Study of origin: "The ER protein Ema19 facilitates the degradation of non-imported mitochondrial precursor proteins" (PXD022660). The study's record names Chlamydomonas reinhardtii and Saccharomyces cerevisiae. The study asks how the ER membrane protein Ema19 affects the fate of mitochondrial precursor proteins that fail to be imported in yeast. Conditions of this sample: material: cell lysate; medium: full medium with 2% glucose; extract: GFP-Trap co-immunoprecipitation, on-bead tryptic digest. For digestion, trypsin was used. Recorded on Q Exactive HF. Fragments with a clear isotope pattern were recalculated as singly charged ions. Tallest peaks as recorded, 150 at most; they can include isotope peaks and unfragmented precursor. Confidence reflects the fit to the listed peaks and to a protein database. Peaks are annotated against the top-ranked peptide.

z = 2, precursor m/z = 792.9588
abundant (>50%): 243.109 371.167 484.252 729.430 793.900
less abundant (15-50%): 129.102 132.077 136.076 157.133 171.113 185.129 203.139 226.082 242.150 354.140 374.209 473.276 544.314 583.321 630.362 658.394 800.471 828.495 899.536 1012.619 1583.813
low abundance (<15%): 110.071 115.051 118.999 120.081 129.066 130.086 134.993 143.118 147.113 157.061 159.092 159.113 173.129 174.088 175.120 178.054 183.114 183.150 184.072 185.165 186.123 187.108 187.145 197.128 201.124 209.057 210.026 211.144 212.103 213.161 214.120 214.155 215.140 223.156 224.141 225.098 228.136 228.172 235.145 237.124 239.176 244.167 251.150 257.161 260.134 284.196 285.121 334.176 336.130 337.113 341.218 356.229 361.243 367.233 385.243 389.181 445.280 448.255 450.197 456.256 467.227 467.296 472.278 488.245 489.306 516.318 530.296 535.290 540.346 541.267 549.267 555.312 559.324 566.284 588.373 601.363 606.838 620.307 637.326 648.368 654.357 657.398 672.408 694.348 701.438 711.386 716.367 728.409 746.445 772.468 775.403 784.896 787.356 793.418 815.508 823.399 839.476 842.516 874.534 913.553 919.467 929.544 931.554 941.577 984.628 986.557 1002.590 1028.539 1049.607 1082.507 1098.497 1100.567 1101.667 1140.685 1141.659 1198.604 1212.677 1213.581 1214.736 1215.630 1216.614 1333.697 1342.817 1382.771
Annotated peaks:
| m/z | ion |
|---|---|
| 203.14 | y2 +IA |
| 746.45 | y7 |
| 874.53 | y8 +K |
| 931.55 | y9 +G |
| 1002.59 | y10 +A |
| 1101.67 | y11 +V |
| 1214.74 | y12 +I |
| 1342.82 | y13 +Q |
| 243.11 | b2 +NQ |
| 371.17 | b3 +Q |
| 484.25 | b4 +I |
| 583.32 | b5 +V |
| 654.36 | b6 +A |
| 711.39 | b7 +G |
| 839.48 | b8 +K |
| 1049.61 | b10 +PL |
| 1212.68 | b11 +Y |
| 606.84 | b11++ |
| 1382.77 | b13 +VA |
| 185.13 | y2-H2O |
| 225.10 | b2-H2O |
| 226.08 | b2-NH3 |
| 354.14 | b3-NH3 |
| 467.23 | b4-NH3 |
| 637.33 | b6-NH3 |
| 694.35 | b7-NH3 |
| 456.26 | a4 |
| 228.14 | int VAG |
| 257.16 | int AGK |
| 284.20 | int IVA |
| 334.18 | int YVA |
| 341.22 | int QIV |
| 356.23 | int VAGK |
| 374.21 | int PLY |
| 473.28 | int PLYV |
| 544.31 | int PLYVA |
| 657.40 | int PLYVAI |
| 136.08 | immonium Y |
Top hit: NQQIVAGKPLYVAIA
Conf.: almost certain, 99%
Could also be: n/a
Elemental formula: C73H121N19O20
Calculated mass: 1583.9035 Da
Mass error: -0.3 ppm
Share of listed intensity explained: 37%
Protein match: Polyadenylate-binding protein, cytoplasmic and nuclear (PAB1, P04147)
Protein positions: 383-397
Precursor neutral mass: 1583.903 Da
Termini: one end was not made by the enzyme